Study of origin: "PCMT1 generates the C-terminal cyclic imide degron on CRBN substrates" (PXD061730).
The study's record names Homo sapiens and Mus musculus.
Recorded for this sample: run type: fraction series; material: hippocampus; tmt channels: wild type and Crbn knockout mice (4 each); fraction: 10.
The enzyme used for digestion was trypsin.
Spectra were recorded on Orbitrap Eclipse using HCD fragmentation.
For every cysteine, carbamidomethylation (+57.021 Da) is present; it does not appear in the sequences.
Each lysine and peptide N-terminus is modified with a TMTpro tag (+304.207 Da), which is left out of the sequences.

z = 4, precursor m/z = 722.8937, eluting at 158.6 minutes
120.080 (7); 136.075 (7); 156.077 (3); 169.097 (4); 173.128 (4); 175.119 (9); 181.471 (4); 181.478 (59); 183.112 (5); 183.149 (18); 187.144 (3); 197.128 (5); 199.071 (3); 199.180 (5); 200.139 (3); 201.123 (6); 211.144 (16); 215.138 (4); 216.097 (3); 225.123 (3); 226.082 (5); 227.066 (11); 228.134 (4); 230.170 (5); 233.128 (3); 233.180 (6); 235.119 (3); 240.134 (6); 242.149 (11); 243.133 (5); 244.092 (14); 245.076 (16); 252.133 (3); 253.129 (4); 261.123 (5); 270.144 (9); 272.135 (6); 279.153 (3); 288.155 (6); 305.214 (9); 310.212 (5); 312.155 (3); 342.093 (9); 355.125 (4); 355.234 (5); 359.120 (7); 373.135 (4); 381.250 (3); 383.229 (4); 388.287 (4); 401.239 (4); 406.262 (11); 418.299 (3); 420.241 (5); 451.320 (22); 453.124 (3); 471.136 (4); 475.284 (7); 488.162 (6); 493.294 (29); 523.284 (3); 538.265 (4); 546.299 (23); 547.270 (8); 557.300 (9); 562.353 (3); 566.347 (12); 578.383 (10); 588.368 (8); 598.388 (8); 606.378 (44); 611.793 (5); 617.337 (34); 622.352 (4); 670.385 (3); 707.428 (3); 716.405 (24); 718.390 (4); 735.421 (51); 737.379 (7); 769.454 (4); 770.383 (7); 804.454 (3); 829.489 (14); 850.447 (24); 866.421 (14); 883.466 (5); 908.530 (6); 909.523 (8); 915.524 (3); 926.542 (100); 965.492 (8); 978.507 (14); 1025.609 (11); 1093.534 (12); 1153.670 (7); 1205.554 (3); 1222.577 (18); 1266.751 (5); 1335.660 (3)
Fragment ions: 175.119 -> y(1) +R | 546.299 -> y(5) | 617.337 -> y(6) +A | 716.405 -> y(7) +V | 829.489 -> y(8) +L | 926.542 -> y(9) +P | 1025.609 -> y(10) +V | 1153.670 -> y(11) +Q | 1266.751 -> y(12) +L | 406.262 -> b(1) +T | 493.294 -> b(2) +S | 606.378 -> b(3) +I | 735.421 -> b(4) +E | 850.447 -> b(5) +D | 978.507 -> b(6) +Q | 1093.534 -> b(7) +D | 1222.577 -> b(8) +E | 1335.660 -> b(9) +L | 272.135 -> y(2)-NH3 | 908.530 -> y(9)-H2O | 909.523 -> y(9)-NH3 | 475.284 -> b(2)-H2O | 588.368 -> b(3)-H2O | 1205.554 -> b(8)-NH3 | 578.383 -> a(3) | 707.428 -> a(4) | 718.390 -> parent-H2O^4+ | 173.128 -> SI-CO internal | 183.112 -> SI-H2O internal | 183.149 -> PL-CO internal | 197.128 -> VP internal | 200.139 -> QV-CO internal | 201.123 -> SI internal | 211.144 -> PL internal | 215.138 -> IE-CO internal | 216.097 -> DQ-CO internal | 225.123 -> IE-H2O internal | 227.066 -> ED-H2O internal | 228.134 -> QV internal | 242.149 -> LQ internal | 243.133 -> IE internal | 244.092 -> DQ internal | 245.076 -> ED internal | 270.144 -> LSS-H2O internal | 288.155 -> LSS internal | 310.212 -> VPL internal | 355.125 -> EDQ-H2O internal | 355.234 -> LLQ internal | 359.120 -> DQD internal | 373.135 -> EDQ internal | 381.250 -> PLVA internal | 401.239 -> LSSL internal | 488.162 -> EDQD internal | 305.214 -> whole tag
Peptide matches:
  TSIEDQDELSSLLQVPLVAGTVNR (0.99)
PTMs: only the fixed ones
Chemical formula: C118[13C]7H211N31[15N]2O44
Share of listed intensity explained: 69%
Bonds covered: 18 of 23
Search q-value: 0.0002
Residues whose order the peaks leave open: S10-L12, G20-N23